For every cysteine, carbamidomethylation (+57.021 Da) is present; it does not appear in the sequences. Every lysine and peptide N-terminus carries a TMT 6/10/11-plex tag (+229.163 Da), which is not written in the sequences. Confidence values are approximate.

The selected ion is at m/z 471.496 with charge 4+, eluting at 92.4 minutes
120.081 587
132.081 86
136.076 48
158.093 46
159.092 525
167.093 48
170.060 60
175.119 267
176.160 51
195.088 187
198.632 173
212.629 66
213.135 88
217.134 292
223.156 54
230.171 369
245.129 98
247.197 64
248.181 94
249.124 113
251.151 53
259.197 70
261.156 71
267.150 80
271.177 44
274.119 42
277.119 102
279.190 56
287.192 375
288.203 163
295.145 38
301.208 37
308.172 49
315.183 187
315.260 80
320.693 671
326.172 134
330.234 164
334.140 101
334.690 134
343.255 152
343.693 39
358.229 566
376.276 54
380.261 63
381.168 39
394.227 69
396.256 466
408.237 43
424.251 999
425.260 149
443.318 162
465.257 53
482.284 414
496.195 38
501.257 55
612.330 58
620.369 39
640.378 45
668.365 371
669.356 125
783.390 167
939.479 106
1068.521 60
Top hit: GHPFFEGVDWGHIR
Confidence: confident
Other contenders: none close
Modifications: only the fixed ones
Observed mass: 1881.955 Da
Peak labels: y1 at 175.119, y2 at 288.203, y3 at 425.260, y3++ at 213.135, y4 at 482.284, y6 at 783.390, y8 at 939.479, y9 at 1068.521, b1 at 287.192, b2 at 424.251, b2++ at 212.629, b3++ at 261.156, b4++ at 334.690, b7++ at 501.257, y1-NH3 at 158.093, y2-NH3 at 271.177, y3-NH3 at 408.237, y4-NH3 at 465.257, y5-NH3++ at 326.172, a1 at 259.197, a2 at 396.256, int. GH-CO at 167.093, int. GH at 195.088, int. PF-CO at 217.134, int. HI-CO at 223.156, int. PF at 245.129, int. FE-CO at 249.124, int. HI at 251.151, int. FF-CO at 267.150, int. FE at 277.119, int. FF at 295.145, int. GHI at 308.172, int. FEG at 334.140, int. WGH at 381.168, int. DWGH at 496.195, immonium F at 120.081, immonium W at 159.092, intact tag at 230.171

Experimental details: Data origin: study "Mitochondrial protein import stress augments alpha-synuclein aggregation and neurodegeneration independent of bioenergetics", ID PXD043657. Biological source: Mus musculus. Proteins were digested with trypsin. Acquired on Orbitrap Fusion Lumos.